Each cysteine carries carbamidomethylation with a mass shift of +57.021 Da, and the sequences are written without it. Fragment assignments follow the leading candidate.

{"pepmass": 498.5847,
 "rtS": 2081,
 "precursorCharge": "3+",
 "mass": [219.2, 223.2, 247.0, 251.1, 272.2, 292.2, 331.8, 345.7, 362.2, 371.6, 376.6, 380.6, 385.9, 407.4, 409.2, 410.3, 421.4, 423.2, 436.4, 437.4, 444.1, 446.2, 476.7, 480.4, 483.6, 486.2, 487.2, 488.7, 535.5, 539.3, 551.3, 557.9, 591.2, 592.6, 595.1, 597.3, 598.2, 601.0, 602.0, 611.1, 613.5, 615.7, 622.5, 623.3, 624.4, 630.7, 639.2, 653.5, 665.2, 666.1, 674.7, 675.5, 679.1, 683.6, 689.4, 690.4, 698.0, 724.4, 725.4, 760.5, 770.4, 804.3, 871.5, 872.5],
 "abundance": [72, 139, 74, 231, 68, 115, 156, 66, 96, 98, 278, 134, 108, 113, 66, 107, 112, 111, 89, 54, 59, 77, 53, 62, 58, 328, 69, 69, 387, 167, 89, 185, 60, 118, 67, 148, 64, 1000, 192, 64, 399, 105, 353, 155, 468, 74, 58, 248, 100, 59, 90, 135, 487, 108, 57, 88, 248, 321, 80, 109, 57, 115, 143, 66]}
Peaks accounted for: 679.1 y12²⁺, 613.5 y11-H2O²⁺, 622.5 y11²⁺, 724.4 y7, 653.5 y6, 251.1 b2, 557.9 y10²⁺, 539.3 y5, 871.5 y8, 223.2 a2, 421.4 b7²⁺, 385.9 b6²⁺, 362.2 b3-H2O, 674.7 b12²⁺, 436.4 y8²⁺, 725.4 y7 iso1, 872.5 y8 iso1, 770.4 b6
Peptide call: HIEDKFANYAASK
Est. probability: 0.99
Lower-ranked matches: none close
Mods: none
Calculated monoisotopic mass: 1492.7310 Da
Mass error: +0.8 ppm
Share of listed intensity explained: 35%
Cleavages seen: 8 of 12
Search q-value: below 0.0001
Source protein: Type II NADH:quinone oxidoreductase (SAV0941, Q99VE0)
Observed mass: 1492.732 Da

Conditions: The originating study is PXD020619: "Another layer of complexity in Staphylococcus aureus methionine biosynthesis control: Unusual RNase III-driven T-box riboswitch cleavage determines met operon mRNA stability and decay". The sample comes from Staphylococcus aureus subsp. aureus str. Newman. Experimental condition: strain: Newman; material: cells; medium: chemically defined medium without methionine; treatment: methionine addition after methionine deprivation; dose: 10 mM methionine; time: 60 min after methionine addition; method: Orbitrap Elite, label-free. Protease used: trypsin. Peptide fragmentation: CID. Fragment tolerance: 0.5 m/z.